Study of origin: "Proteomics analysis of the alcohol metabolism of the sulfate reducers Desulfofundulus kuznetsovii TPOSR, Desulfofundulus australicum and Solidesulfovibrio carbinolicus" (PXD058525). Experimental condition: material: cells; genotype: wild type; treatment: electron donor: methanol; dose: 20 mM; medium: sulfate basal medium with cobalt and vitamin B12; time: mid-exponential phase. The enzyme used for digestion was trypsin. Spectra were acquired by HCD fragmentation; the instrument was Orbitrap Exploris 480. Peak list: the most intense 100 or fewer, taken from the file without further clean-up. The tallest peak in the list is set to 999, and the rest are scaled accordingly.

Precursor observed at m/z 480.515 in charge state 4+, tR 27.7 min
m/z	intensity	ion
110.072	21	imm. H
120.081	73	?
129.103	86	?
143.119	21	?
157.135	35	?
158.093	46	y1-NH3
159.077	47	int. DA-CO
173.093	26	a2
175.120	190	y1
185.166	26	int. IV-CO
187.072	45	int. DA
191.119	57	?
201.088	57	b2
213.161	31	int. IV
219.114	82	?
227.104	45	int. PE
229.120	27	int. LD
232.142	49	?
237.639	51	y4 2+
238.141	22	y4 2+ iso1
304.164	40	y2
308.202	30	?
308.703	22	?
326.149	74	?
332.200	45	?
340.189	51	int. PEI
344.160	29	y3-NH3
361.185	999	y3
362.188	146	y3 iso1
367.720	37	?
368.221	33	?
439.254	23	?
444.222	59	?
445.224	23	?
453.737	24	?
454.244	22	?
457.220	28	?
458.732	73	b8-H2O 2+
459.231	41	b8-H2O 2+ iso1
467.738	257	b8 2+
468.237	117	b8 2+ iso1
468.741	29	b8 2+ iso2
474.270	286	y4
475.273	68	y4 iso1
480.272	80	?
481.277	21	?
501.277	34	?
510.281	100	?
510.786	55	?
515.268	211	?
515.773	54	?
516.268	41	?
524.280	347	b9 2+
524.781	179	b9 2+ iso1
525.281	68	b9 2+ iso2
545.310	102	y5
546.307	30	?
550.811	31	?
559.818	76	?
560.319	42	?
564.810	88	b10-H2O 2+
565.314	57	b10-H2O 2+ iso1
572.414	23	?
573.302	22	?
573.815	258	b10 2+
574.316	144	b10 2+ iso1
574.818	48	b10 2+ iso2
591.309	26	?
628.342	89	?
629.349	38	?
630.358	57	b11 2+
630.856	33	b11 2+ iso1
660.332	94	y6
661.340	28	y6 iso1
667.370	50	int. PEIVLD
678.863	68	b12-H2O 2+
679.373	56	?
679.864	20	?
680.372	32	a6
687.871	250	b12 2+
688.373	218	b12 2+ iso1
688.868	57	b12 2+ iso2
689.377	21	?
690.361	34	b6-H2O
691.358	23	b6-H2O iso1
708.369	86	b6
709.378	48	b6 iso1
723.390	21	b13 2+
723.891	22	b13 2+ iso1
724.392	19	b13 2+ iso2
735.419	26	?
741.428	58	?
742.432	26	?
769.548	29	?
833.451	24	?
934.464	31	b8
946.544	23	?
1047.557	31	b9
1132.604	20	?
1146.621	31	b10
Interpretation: EAIKEHPEIVLDALGER (99%)
Intensity explained: 72%; Bonds covered: 11 of 16; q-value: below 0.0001; Observed mass: 1918.031 Da
Probable second peptide in the scan: AFLLAPDGR, 2+, precursor 480.27. Ions: b2 219.114, y2 232.142, b3 332.200, y4 444.222, y6 628.342, y7 741.428